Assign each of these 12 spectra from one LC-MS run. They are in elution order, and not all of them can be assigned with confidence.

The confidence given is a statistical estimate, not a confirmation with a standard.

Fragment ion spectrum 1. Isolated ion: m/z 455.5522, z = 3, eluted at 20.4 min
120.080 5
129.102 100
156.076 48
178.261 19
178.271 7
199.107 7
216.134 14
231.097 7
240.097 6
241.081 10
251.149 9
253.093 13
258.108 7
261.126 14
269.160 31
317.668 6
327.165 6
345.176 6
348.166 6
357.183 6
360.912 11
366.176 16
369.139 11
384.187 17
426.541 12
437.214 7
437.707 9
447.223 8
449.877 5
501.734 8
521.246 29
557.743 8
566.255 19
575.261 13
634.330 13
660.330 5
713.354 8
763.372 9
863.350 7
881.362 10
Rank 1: SKEEQELHDIH 99%
Modifications: none
Monoisotopic mass: 1363.6368 Da
Mass error: -1.5 ppm
Protein: Neuronal membrane glycoprotein M6-a (GPM6A, A0A8I5MVU4)
Specificity: one end was not made by the enzyme
Explained peaks: 156.076 (y1); 199.107 (b2-NH3); 216.134 (b2); 240.097 (internal EQ-H2O); 251.149 (y2-H2O); 253.093 (internal HD); 258.108 (internal EQ); 261.126 (y4(2+)); 269.160 (y2); 317.668 (y5(2+)); 327.165 (b3-H2O); 345.176 (b3); 366.176 (y3-H2O); 384.187 (y3); 426.541 (y10(3+)); 437.214 (y7-H2O(2+)); 437.707 (y7-NH3(2+)); 449.877 (precursor-NH3(3+)); 501.734 (y8-H2O(2+)); 521.246 (y4); 566.255 (y9-H2O(2+)); 575.261 (y9(2+)); 634.330 (y5); 763.372 (y6)

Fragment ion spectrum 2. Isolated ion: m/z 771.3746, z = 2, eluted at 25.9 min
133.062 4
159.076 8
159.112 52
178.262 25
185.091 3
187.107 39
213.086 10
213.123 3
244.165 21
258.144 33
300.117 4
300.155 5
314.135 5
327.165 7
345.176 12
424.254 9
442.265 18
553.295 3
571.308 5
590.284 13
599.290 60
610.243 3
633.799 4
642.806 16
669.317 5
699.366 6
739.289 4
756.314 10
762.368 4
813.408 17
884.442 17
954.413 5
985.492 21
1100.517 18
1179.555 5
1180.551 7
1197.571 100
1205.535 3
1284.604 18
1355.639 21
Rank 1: SVASPDTANQEPTPK 99%
Modifications: none
Monoisotopic mass: 1540.7369 Da
Mass error: -1.5 ppm
Protein: Microtubule associated protein 1A (MAP1A, A0A096NSP2)
Specificity: one end was not made by the enzyme
Explained peaks: 159.076 (internal AS); 159.112 (a2); 185.091 (internal SP); 187.107 (b2); 213.086 (internal PD); 244.165 (y2); 258.144 (b3); 300.117 (internal SPD); 314.135 (internal PDT); 327.165 (b4-H2O); 345.176 (b4); 424.254 (y4-H2O); 442.265 (y4); 553.295 (y5-H2O); 571.308 (y5); 590.284 (y11-H2O(2+)); 599.290 (y11(2+)); 633.799 (y12-H2O(2+)); 642.806 (y12(2+)); 669.317 (y13-H2O(2+)); 699.366 (y6); 762.368 (precursor-H2O(2+)); 813.408 (y7); 884.442 (y8); 954.413 (b10-NH3); 985.492 (y9); 1100.517 (y10); 1179.555 (y11-H2O); 1180.551 (y11-NH3); 1197.571 (y11); 1284.604 (y12); 1355.639 (y13)

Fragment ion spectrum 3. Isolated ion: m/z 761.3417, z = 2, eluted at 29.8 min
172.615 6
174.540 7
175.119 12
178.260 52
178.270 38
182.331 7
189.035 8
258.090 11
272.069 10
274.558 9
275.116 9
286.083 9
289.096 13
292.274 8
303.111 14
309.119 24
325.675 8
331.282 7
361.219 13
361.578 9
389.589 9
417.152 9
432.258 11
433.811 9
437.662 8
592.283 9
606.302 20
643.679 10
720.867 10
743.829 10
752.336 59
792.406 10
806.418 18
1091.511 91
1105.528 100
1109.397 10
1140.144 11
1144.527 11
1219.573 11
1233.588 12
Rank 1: QC(+57.02)QPSDTVC(+71.04)ASVR 90%
Modifications: carbamidomethylation on C2 and propionamide on C9
Monoisotopic mass: 1520.6712 Da
Mass error: -1.5 ppm
Protein: Lymphocyte antigen 6H (LY6H, A0A2I3LZX1)
Explained peaks: 175.119 (y1); 272.069 (b2-NH3); 289.096 (b2); 361.219 (y3); 417.152 (b3); 432.258 (y4); 606.302 (y5); 752.336 (precursor-H2O(2+)); 806.418 (y7); 1105.528 (y10); 1233.588 (y11)

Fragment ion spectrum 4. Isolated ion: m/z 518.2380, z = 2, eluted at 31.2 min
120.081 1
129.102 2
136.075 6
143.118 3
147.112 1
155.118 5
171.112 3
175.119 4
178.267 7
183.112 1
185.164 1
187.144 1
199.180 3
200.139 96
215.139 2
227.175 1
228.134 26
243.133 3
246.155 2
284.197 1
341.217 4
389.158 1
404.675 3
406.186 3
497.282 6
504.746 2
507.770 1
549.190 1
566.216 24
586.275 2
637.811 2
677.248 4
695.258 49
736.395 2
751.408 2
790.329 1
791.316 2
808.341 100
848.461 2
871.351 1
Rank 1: (+57.02)-GLLEC(+57.02)C(+57.02)AR 70% / another sequence or form 30%
Explained peaks: 175.119 (y1); 199.180 (internal LL-CO); 200.139 (a2); 215.139 (internal LE-CO); 227.175 (internal LL); 228.134 (b2); 243.133 (internal LE); 246.155 (y2); 341.217 (b3); 389.158 (y3-NH3); 404.675 (y6(2+)); 406.186 (y3); 549.190 (y4-NH3); 566.216 (y4); 677.248 (y5-H2O); 695.258 (y5); 791.316 (y6-NH3); 808.341 (y6)

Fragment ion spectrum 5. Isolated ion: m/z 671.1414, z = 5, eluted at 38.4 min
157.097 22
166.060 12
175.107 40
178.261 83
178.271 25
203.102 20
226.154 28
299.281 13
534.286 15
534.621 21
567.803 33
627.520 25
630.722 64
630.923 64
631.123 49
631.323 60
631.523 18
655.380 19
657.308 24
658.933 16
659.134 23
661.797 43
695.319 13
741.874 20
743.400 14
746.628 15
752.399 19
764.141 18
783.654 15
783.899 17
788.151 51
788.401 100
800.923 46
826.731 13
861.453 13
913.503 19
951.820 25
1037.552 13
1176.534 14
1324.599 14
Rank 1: TTPAEN(+0.98)GVNHTTSLTPKPPSQALHSQPAPGSVK with an M+1 precursor 50% / TTPAENGVN(+0.98)HTTSLTPKPPSQALHSQPAPGSVK with an M+1 precursor 10% / another sequence or form 40%
Explained peaks (top candidate): 175.107 (a2); 203.102 (b2); 534.286 (y16(3+)); 534.621 (y16(3+) M+1); 655.380 (y7); 743.400 (y22(3+)); 752.399 (y15(2+)); 800.923 (y16(2+)); 913.503 (y18(2+))

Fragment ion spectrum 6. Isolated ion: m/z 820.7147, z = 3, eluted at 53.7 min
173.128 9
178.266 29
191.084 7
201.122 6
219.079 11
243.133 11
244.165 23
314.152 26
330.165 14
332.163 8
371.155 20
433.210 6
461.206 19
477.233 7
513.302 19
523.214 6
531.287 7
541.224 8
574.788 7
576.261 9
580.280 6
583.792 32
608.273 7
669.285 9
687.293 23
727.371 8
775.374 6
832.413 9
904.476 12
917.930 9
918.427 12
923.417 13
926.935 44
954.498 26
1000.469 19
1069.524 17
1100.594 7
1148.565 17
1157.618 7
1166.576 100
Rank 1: MSLEFPTGDSTQPNGGLSHTGTPK with an M+1 precursor 90%
Modifications: none
Monoisotopic mass: 2458.1435 Da
Explained peaks: 191.084 (a2); 219.079 (b2); 244.165 (y2); 314.152 (b3-H2O); 330.165 (internal SLE); 332.163 (b3); 371.155 (internal PTGD); 433.210 (a4); 461.206 (b4); 477.233 (internal SLEF); 574.788 (y12-NH3(2+)); 580.280 (a5); 608.273 (b5); 727.371 (y7); 917.930 (y19-NH3(2+)); 918.427 (y19-NH3(2+) M+1); 954.498 (y10); 1148.565 (y12-NH3)

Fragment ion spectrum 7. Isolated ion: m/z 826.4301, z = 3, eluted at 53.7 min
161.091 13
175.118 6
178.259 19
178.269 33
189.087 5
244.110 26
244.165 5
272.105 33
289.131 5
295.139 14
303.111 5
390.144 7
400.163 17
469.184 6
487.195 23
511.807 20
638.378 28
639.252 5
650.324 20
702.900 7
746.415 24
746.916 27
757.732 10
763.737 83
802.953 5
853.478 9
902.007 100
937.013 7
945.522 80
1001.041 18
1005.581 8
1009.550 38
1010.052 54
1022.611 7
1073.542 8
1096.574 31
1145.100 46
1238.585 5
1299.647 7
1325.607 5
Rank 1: unidentified

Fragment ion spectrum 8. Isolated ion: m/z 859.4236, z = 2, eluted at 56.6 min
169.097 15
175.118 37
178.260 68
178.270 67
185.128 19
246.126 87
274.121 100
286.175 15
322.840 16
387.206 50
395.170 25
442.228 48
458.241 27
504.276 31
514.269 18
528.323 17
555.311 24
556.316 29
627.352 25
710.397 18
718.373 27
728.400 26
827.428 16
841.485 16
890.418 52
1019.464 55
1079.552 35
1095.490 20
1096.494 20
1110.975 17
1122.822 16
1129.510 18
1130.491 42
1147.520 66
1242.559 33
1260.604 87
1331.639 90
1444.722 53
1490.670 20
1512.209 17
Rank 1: C(+71.04)VIALQEGDVDTLDR 75% / another sequence or form 25%
Explained peaks: 175.118 (y1); 185.128 (internal IA); 246.126 (a2); 274.121 (b2); 387.206 (b3); 442.228 (internal ALQE); 458.241 (b4); 504.276 (y4); 718.373 (y6); 890.418 (y8); 1019.464 (y9); 1129.510 (y10-H2O); 1130.491 (y10-NH3); 1147.520 (y10); 1260.604 (y11); 1331.639 (y12); 1444.722 (y13)

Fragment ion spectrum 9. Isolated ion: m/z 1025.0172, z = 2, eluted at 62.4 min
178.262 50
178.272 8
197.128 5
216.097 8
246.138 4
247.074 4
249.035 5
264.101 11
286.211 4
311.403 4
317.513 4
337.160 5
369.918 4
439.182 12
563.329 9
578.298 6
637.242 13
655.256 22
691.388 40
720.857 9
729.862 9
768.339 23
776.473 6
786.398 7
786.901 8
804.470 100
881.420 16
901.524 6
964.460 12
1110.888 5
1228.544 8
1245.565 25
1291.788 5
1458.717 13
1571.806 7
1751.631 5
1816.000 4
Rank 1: LIQHAQIPPEDSEIITNM 90%
Modifications: none
Monoisotopic mass: 2048.0248 Da
Mass error: -2.4 ppm
Protein: Syntaxin-binding protein 1 (STXBP1, A0A096P203)
Specificity: one end was not made by the enzyme
Explained peaks: 216.097 (internal TN); 247.074 (y2-NH3); 264.101 (y2); 337.160 (internal QHA); 439.182 (internal PPED); 563.329 (b5); 655.256 (internal PPEDSE); 691.388 (b6); 720.857 (b13-H2O(2+)); 729.862 (b13(2+)); 776.473 (a7); 786.398 (b14(2+)); 786.901 (b14(2+) M+1); 804.470 (b7); 901.524 (b8); 1228.544 (y11-NH3); 1245.565 (y11); 1458.717 (b13); 1571.806 (b14)

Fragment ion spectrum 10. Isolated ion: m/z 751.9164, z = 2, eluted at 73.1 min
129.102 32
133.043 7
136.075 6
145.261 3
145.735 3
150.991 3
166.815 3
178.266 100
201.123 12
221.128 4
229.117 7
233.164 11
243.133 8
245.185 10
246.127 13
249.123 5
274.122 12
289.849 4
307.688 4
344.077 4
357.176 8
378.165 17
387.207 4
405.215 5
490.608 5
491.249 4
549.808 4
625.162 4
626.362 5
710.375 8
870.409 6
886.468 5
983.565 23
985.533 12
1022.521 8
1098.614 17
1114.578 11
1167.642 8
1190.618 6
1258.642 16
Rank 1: FLKPPSSEVLC(+57.02)IL 90%
Modifications: carbamidomethylation on C11
Monoisotopic mass: 1501.8214 Da
Mass error: -2.1 ppm
Protein: Ketimine reductase mu-crystallin (CRYM, A0A8I5NPW9)
Specificity: one end was not made by the enzyme
Explained peaks: 133.043 (C(cam) immonium); 233.164 (a2); 245.185 (y2); 387.207 (y3-H2O); 405.215 (y3); 549.808 (b10(2+)); 886.468 (b8); 985.533 (b9); 1098.614 (b10); 1114.578 (y10); 1258.642 (b11)

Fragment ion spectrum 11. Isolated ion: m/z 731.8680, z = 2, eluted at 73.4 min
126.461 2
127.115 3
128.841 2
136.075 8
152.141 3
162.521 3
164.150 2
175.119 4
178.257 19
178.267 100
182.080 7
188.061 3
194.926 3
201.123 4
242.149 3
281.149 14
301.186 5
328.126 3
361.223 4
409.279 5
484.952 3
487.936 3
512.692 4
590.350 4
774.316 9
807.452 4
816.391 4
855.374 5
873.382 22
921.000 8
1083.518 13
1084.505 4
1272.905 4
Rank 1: VASEEEEVPLVVY 90%
Modifications: none
Monoisotopic mass: 1461.7239 Da
Mass error: -1.7 ppm
Protein: Synaptopodin (SYNPO, A0A096N5T1)
Specificity: one end was not made by the enzyme
Explained peaks: 136.075 (Y immonium); 182.080 (y1); 281.149 (y2); 409.279 (internal VPLV); 590.350 (y5); 774.316 (b7); 855.374 (b8-H2O); 873.382 (b8); 1083.518 (b10)

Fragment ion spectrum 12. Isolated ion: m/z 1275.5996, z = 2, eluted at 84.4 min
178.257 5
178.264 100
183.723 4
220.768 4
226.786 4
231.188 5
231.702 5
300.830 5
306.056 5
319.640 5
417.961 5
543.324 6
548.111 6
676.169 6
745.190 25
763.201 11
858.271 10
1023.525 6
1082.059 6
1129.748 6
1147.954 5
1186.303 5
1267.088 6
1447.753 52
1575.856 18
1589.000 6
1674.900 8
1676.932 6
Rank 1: C(+39.99)EDC(+57.02)QSLVKPDIVFFGESLPAR 40% / another sequence or form 60%
Explained peaks: 543.324 (y5); 548.111 (b4); 676.169 (b5); 745.190 (b6-H2O); 763.201 (b6); 858.271 (b7-H2O); 1023.525 (y9); 1082.059 (y19(2+)); 1267.088 (precursor-NH3(2+)); 1447.753 (y13); 1575.856 (y14)

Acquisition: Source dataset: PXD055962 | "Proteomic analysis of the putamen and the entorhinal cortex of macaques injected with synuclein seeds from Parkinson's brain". Experimental condition: organism: Papio (baboon). The protein sample was treated with trypsin for digestion. Acquisition: HCD on Orbitrap Fusion Lumos.